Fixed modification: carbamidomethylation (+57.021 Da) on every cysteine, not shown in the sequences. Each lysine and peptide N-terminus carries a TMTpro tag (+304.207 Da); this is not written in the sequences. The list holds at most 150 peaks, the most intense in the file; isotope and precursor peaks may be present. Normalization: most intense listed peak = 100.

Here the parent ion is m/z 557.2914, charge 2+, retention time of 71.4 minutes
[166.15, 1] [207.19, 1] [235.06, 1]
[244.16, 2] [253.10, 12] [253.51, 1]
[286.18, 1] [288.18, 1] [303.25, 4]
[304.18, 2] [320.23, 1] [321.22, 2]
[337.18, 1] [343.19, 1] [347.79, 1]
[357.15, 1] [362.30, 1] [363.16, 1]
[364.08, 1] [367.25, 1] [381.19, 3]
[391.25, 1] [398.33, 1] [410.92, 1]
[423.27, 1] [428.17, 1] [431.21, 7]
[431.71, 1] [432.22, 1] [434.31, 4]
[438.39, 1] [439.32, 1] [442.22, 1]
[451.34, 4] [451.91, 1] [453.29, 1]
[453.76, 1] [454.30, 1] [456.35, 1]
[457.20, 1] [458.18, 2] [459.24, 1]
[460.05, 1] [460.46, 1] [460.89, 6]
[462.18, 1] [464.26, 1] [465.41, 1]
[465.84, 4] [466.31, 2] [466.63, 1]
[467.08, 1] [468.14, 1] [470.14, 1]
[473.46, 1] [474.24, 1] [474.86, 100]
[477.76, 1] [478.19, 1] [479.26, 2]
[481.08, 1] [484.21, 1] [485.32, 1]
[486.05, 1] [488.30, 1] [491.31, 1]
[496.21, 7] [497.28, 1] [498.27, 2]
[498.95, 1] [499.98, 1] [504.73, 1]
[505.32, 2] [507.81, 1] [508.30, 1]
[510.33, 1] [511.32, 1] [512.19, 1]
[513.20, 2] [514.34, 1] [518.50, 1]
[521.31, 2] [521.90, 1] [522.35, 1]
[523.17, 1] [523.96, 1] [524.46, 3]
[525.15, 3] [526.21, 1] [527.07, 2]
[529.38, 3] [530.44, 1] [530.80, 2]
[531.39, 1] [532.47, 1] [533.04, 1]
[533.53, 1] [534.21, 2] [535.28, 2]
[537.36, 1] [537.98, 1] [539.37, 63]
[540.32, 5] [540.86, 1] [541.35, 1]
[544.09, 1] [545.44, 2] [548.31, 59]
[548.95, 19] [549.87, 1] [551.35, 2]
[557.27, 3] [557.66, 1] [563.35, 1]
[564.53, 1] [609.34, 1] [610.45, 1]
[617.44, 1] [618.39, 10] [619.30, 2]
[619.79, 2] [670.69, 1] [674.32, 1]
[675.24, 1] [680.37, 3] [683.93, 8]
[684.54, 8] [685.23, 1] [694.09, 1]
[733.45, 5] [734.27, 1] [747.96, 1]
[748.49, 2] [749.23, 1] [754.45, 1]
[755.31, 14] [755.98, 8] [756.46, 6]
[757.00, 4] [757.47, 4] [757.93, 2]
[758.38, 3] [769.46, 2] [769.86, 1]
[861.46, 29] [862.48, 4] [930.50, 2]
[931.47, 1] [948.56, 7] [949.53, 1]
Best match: EALDQSF (99%)
Mods: only the fixed ones; Elemental formula: C43[13C]7H77N9[15N]2O17; Calculated mass: 1112.5674 Da; Intensity explained: 28%; Bond coverage: 5 of 6; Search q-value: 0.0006; Species: Homo sapiens; Neutral mass: 1112.568 Da; Residues whose order the peaks leave open: A2-L3
Peak assignments: 548.31: parent-H2O^2; 861.46: b5; 253.10: y2; 618.39: b3; 496.21: y4; 948.56: b6; 733.45: b4; 862.48: b5 M+1; 434.31: b1; 680.37: y6; 381.19: y3; 619.30: b3 M+1; 930.50: b6-H2O; 497.28: y4 M+1; 949.53: b6 M+1; 734.27: b4 M+1

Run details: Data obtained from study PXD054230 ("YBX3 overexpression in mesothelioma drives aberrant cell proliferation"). Sampled organism(s): Homo sapiens. Sample conditions: material: cultured cells; extract: OOPS interface (RNA-bound proteins); mixed conditions: mesothelioma patient-derived cell lines 7T, 8T, 13T and healthy primary control cells. Proteolytic enzyme: trypsin. The mass spectrometer used was Orbitrap Fusion Lumos, with CID as the fragmentation method. Fragment tolerance: 0.5 m/z.